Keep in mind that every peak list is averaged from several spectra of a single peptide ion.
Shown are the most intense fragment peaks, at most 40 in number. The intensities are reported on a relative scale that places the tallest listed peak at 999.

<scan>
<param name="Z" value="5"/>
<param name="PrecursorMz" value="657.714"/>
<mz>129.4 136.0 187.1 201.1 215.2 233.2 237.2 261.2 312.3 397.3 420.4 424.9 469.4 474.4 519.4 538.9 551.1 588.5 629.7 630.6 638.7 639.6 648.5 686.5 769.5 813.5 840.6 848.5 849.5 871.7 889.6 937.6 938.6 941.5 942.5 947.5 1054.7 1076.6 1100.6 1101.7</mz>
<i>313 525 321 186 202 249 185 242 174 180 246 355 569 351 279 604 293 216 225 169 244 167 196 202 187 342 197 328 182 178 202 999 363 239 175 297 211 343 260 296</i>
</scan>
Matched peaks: 420.4 [y4] | 769.5 [y7 +LHV] | 840.6 [y8 +A] | 937.6 [y9 +P] | 469.4 [y9 2+] | 1100.6 [y10 +Y] | 551.1 [y10 2+] | 813.5 [y22 3+] | 648.5 [b5] | 848.5 [b7 +EA] | 424.9 [b7 2+] | 947.5 [b8 +V] | 474.4 [b8 2+] | 1076.6 [b9 +E] | 538.9 [b9 2+] | 588.5 [b10 2+ +V] | 519.4 [y5 or b4] | 136.0 [Imm-Y] | 849.5 [b7 iso1] | 938.6 [y9 iso1]
Sequences that fit: {"MHHLEEAVEVTLESGEETYYPALHVGSEK": "90%"}
Elemental formula: C144H218N36O50S | Calculated monoisotopic mass: 3283.5343 Da | Explained intensity: 62% | Order taken from the database: M1-E5, E6-A7, T11-Y19, L23-V25, G26-K29

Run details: Organism of origin: Zea mays. The spectra were recorded with HCD fragmentation. Fragment masses are of low resolution, good to about 0.5 m/z.